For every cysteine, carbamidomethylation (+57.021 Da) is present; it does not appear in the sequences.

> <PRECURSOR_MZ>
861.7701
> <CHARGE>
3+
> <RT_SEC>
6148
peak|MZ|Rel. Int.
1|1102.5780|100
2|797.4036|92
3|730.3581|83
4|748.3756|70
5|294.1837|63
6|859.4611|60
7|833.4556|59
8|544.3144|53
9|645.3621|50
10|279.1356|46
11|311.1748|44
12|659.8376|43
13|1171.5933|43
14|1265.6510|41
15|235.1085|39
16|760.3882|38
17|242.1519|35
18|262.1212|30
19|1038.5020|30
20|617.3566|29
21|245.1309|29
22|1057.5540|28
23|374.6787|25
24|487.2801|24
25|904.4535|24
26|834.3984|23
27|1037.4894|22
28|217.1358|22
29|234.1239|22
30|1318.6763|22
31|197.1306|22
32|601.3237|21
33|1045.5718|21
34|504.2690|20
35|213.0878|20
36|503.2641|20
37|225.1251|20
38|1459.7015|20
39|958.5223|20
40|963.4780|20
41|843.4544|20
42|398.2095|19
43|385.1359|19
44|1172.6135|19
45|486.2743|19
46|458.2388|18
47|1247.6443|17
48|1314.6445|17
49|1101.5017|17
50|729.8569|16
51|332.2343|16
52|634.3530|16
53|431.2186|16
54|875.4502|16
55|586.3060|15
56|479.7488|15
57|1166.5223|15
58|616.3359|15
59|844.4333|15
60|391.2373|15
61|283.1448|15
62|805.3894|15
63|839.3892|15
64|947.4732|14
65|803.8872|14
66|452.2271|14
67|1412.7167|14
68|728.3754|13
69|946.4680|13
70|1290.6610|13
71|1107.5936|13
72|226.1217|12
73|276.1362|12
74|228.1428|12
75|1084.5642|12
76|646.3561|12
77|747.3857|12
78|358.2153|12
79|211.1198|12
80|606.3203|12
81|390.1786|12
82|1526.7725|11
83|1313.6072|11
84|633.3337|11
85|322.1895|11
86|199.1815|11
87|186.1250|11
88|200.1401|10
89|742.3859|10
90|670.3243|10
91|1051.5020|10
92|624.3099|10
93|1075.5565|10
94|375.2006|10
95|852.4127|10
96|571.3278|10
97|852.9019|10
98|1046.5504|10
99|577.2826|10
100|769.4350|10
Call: ARPEFM(ox)LPVNFYGSVVDTPDGKK
Match probability: 99%
Chemical formula: C117H179N29O35S
Calculated mass: 2582.2839 Da
Mass error: +1.8 ppm
Backbone bonds with an ion: 16 of 22
Protein match: Alpha-1,4 glucan phosphorylase (100144545, B2CMB5)
Protein positions: 192-214
Residues the ladder does not order: A1-R2, P3-F5, P19-D20, G21-K23
Assigned peaks: 211.1198 b2-NH3 | 228.1428 b2 | 311.1748 internal-PVN | 332.2343 y3 | 374.6787 b6 2+ | 398.2095 internal-PDGK | 431.2186 b7 2+ | 479.7488 b8 2+ | 544.3144 y5 | 586.3060 b10 2+ | 601.3237 b5 | 624.3099 y12-H2O 2+ | 633.3337 y12 2+ | 645.3621 y6 | 659.8376 b11 2+ | 742.3859 y7-H2O | 760.3882 y7 | 859.4611 y8 | 958.5223 y9 | 1045.5718 y10 | 1057.5540 b9 | 1084.5642 y11-H2O | 1102.5780 y11 | 1171.5933 b10 | 1247.6443 y12-H2O | 1265.6510 y12 | 1318.6763 b11 | 1412.7167 y13 | 1526.7725 y14

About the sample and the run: Sampled organism(s): Bombyx mori. Recorded for this sample: material: whole animal; time: egg, freshly laid (white); stage: egg. Protease used: trypsin. The peptide ions were fragmented by HCD; the mass spectrometer was Orbitrap Exploris 480.